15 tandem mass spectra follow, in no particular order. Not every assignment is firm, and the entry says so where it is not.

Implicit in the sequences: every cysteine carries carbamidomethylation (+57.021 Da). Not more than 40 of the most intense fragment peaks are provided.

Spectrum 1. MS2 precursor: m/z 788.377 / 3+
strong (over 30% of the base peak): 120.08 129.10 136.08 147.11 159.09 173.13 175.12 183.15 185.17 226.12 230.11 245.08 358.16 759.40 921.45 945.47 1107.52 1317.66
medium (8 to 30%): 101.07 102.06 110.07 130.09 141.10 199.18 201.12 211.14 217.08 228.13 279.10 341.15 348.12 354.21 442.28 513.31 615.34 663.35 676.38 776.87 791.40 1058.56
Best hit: DELASATCDGSVVIWGSPNAVSK
Certainty: 90%
Alternatives: none found
Labelled peaks: y1 at 147.11, y6 at 615.34, y8 at 759.40, y9 at 945.47, y10 at 1058.56, b2 at 245.08, b3 at 358.16, y1-H2O at 129.10, y1-NH3 at 130.09, y13-H2O 2+ at 663.35, a2 at 217.08, int(ASA) at 230.11, imm E at 102.06, imm W at 159.09

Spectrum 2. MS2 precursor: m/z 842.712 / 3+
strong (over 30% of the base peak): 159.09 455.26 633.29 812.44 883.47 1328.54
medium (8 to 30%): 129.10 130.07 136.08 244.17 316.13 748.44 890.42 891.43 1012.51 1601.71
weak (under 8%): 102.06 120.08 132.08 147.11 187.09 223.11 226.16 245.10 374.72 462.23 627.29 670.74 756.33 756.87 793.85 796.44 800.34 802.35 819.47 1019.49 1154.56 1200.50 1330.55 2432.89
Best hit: KPEDWNDAEDGAWEAPM(ox)IPNPK
Certainty: 90%
Alternatives: none found
Labelled peaks: y1 at 147.11, y2 at 244.17, y4 at 455.26, y7 at 812.44, y8 at 883.47, y9 at 1012.51, b2 at 226.16, b12 at 1328.54, y1-H2O at 129.10, y7-CH4SO at 748.44, y8-CH4SO at 819.47, int(PM(ox)) at 245.10, int(WE) at 316.13, imm E at 102.06, imm W at 159.09

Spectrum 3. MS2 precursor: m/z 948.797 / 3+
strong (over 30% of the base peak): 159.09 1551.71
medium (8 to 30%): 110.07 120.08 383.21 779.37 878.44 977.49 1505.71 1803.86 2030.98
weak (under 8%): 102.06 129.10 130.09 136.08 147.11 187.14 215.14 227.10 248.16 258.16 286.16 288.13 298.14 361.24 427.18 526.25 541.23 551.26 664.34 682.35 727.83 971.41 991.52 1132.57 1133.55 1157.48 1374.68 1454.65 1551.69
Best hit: LTWVAENPEAEVMEINEYDHLLTK
Certainty: 90%
Alternatives: none found
Labelled peaks: y1 at 147.11, y2 at 248.16, y3 at 361.24, y9 at 1132.57, y17 at 2030.98, b2 at 215.14, y1-H2O at 129.10, y1-NH3 at 130.09, b3-H2O at 383.21, a2 at 187.14, int(PEA) at 298.14, int(PEAE) at 427.18, int(PEAEV) at 526.25, imm E at 102.06, imm H at 110.07, imm Y at 136.08, imm W at 159.09

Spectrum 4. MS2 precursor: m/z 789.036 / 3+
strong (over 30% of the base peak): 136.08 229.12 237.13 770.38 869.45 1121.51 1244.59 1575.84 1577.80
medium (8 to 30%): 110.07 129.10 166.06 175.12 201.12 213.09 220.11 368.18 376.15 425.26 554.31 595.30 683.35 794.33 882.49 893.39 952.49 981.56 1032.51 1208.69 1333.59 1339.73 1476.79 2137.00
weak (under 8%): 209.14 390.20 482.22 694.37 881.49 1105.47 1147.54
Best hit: VEVGTKGDGYDPDYVSEEHLR
Certainty: 99%
Alternatives: none found
Labelled peaks: y1 at 175.12, y3 at 425.26, y4 at 554.31, y5 at 683.35, y6 at 770.38, y7 at 869.45, y8 at 1032.51, y9 at 1147.54, y10 at 1244.59, y19 at 2137.00, b2 at 229.12, b11 at 1121.51, b13 at 1333.59, a2 at 201.12, int(DP) at 213.09, int(YDP) at 376.15, imm H at 110.07, imm Y at 136.08

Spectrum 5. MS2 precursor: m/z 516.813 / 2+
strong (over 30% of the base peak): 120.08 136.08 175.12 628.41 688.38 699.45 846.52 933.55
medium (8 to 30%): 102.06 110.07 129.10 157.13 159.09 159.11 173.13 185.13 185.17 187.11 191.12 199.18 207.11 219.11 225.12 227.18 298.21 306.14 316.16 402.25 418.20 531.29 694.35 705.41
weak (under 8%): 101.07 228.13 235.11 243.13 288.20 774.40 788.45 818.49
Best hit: VSFAILNLR
Certainty: 99%
Alternatives: none found
Labelled peaks: y1 at 175.12, y2 at 288.20, y3 at 402.25, y5 at 628.41, y6 at 699.45, y7 at 846.52, y8 at 933.55, b2 at 187.11, b3-H2O at 316.16, a2 at 159.11, int(AI-CO) at 157.13, int(AI) at 185.13, int(FA-CO) at 191.12, int(IL-CO) at 199.18, int(SF-CO) at 207.11, int(FA) at 219.11, int(IL) at 227.18, int(LN) at 228.13, int(SF) at 235.11, int(AIL) at 298.21, int(SFA) at 306.14, imm F at 120.08

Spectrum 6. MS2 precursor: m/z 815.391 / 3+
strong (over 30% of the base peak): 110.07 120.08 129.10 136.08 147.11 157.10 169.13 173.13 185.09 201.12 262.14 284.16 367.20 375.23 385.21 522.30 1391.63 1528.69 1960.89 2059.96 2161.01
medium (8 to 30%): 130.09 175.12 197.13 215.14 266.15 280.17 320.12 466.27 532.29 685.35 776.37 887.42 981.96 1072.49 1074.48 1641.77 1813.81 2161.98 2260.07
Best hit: SPVTVFGDIHGNFADMAYFLDK
Certainty: 99%
Alternatives: none found
Labelled peaks: y1 at 147.11, y2 at 262.14, y3 at 375.23, y4 at 522.30, y5 at 685.35, y12 at 1391.63, y13 at 1528.69, y14 at 1641.77, y16 at 1813.81, y17 at 1960.89, y18 at 2059.96, y19 at 2161.01, y20 at 2260.07, b2 at 185.09, b3 at 284.16, b4 at 385.21, y1-H2O at 129.10, y1-NH3 at 130.09, y19-NH3 2+ at 1072.49, b3-H2O at 266.15, b4-H2O at 367.20, b5-H2O at 466.27, a2 at 157.10, int(PV-CO) at 169.13, int(VT-CO) at 173.13, int(PV) at 197.13, int(VT) at 201.12, int(FGD) at 320.12, imm H at 110.07, imm F at 120.08, imm Y at 136.08

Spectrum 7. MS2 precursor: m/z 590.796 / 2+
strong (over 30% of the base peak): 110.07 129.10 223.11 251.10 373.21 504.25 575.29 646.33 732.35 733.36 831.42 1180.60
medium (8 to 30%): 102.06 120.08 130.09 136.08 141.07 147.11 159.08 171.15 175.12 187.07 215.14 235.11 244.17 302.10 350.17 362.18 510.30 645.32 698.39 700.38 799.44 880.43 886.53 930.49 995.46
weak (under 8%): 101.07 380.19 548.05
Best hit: SYVVSGSQPEK
Certainty: 99%
Alternatives: none found
Labelled peaks: y1 at 147.11, y3 at 373.21, y6 at 645.32, y7 at 732.35, y8 at 831.42, y9 at 930.49, b2 at 251.10, b3 at 350.17, y1-H2O at 129.10, y1-NH3 at 130.09, a2 at 223.11, imm Q at 101.07, imm E at 102.06, imm Y at 136.08

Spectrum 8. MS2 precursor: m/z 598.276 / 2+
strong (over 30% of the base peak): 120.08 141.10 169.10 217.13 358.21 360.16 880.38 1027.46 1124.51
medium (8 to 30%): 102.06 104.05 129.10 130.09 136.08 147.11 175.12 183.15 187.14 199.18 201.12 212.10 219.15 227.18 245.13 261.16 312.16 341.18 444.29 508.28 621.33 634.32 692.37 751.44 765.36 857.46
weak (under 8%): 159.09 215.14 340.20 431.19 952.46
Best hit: APFDMFEPNK
Certainty: 99%
Alternatives: none found
Labelled peaks: y1 at 147.11, y2 at 261.16, y3 at 358.21, y5 at 634.32, y6 at 765.36, y7 at 880.38, y8 at 1027.46, y9 at 1124.51, b2 at 169.10, b4 at 431.19, y1-H2O at 129.10, y1-NH3 at 130.09, y3-H2O at 340.20, y3-NH3 at 341.18, a2 at 141.10, int(PN) at 212.10, int(PF-CO) at 217.13, int(PF) at 245.13, int(PFD) at 360.16, imm E at 102.06, imm M at 104.05, imm F at 120.08

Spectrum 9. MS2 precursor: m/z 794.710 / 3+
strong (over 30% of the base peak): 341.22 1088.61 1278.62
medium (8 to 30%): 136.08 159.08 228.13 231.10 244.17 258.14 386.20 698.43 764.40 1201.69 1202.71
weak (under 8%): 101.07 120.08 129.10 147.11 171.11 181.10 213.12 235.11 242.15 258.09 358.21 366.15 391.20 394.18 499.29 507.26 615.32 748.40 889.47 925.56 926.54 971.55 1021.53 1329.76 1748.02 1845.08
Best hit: YAMIYTPTYPCGSIGSLICSK
Certainty: 90%
Alternatives: none found
Labelled peaks: y1 at 147.11, y3 at 394.18, y4 at 507.26, y7 at 764.40, y10 at 1021.53, y12 at 1278.62, b2 at 235.11, b3 at 366.15, y1-H2O at 129.10, int(GSI) at 258.14, imm Y at 136.08

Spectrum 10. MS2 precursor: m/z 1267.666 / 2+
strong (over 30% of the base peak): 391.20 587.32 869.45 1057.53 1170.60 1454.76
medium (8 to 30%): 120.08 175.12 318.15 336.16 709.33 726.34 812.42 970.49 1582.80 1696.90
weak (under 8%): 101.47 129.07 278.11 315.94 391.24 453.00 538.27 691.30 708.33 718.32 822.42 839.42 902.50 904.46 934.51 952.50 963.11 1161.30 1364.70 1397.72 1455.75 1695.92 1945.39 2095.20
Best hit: STFINYLLQGNLLSTGPQPVTDR
Certainty: 99%
Alternatives: none found
Labelled peaks: y1 at 175.12, y3 at 391.20, y5 at 587.32, y7 at 812.42, y8 at 869.45, y9 at 970.49, y10 at 1057.53, y11 at 1170.60, y13 at 1397.72, y14 at 1454.76, y15 at 1582.80, y16 at 1695.92, b3 at 336.16, b6 at 726.34, b7 at 839.42, b8 at 952.50, b12 at 1364.70, b3-H2O at 318.15, b6-H2O at 708.33, b6-NH3 at 709.33, b8-H2O at 934.51, int(FINY) at 538.27, imm F at 120.08

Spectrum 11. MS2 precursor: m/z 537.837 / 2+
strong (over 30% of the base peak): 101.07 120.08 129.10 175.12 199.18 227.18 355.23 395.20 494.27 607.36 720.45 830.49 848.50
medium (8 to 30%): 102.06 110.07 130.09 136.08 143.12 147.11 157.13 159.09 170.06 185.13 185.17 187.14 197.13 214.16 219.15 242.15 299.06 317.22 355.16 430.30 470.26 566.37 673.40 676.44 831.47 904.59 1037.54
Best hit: LLQIIVGYR
Certainty: 99%
Alternatives: none found
Labelled peaks: y1 at 175.12, y3 at 395.20, y4 at 494.27, y5 at 607.36, y6 at 720.45, y7 at 848.50, b2 at 227.18, b3 at 355.23, y7-NH3 at 831.47, a2 at 199.18, int(LQ-CO) at 214.16, int(LQ) at 242.15, imm Q at 101.07, imm Y at 136.08

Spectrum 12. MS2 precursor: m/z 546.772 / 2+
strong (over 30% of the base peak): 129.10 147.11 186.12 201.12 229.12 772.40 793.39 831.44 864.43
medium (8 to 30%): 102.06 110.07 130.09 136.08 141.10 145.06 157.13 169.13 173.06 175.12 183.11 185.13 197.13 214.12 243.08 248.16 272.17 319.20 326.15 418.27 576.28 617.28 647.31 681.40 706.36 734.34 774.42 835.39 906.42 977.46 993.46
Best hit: VEASCQVATK
Certainty: 99%
Alternatives: none found
Labelled peaks: y1 at 147.11, y2 at 248.16, y3 at 319.20, y4 at 418.27, y6 at 706.36, y7 at 793.39, y8 at 864.43, b2 at 229.12, y1-H2O at 129.10, y1-NH3 at 130.09, a2 at 201.12, imm E at 102.06

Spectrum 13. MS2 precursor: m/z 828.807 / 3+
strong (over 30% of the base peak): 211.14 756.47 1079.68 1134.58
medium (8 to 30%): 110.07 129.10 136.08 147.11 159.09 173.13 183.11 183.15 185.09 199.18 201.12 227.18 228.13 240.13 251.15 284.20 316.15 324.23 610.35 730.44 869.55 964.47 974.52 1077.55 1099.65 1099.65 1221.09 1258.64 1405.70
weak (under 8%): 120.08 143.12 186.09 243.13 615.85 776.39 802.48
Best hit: IRDYIDSTIGLSAPIIPISAQLK
Certainty: 90%
Alternatives: none found
Labelled peaks: y1 at 147.11, y7 at 756.47, y8 at 869.55, y10 at 1079.68, b6 at 776.39, b8 at 964.47, b9 at 1077.55, b10 at 1134.58, y1-H2O at 129.10, int(LS-CO) at 173.13, int(LS-H2O) at 183.11, int(PI-CO) at 183.15, int(II-CO) at 199.18, int(LS) at 201.12, int(PI) at 211.14, int(II) at 227.18, int(IGL) at 284.20, int(IDS) at 316.15, int(PII) at 324.23, int(PISAQL) at 610.35, imm Y at 136.08

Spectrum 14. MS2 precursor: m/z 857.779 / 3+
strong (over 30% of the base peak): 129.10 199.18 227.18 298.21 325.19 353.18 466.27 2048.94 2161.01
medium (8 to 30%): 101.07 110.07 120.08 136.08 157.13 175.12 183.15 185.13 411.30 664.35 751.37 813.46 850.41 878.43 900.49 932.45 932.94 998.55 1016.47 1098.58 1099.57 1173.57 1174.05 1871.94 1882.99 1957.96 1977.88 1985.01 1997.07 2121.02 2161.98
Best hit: SSIGELLSLLEQNTADGSPEQVKR
Certainty: 60%
Alternatives: none found
Labelled peaks: y1 at 175.12, y17 at 1871.94, y18 at 1985.01, b9 at 900.49, imm Q at 101.07

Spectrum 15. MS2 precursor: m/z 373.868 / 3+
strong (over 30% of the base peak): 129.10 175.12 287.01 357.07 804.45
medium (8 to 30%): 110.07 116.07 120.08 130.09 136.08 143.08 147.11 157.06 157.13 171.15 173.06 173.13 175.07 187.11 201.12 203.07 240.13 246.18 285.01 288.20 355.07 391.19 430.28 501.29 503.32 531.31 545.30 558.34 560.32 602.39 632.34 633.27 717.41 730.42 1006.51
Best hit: LSDSDVEKVK
Certainty: 99%
Alternatives: none found
Labelled peaks: y1 at 147.11, y2 at 246.18, y4 at 503.32, y5 at 602.39, y6 at 717.41, y7 at 804.45, y9 at 1006.51, b2 at 201.12, y1-H2O at 129.10, y1-NH3 at 130.09, a2 at 173.13

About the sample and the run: The material is from Trypanosoma brucei. Proteins were subjected to digestion with trypsin. What were the spectra measured on? Q Exactive. Fragment m/z values are singly charged equivalents where a charge could be assigned, and as recorded otherwise.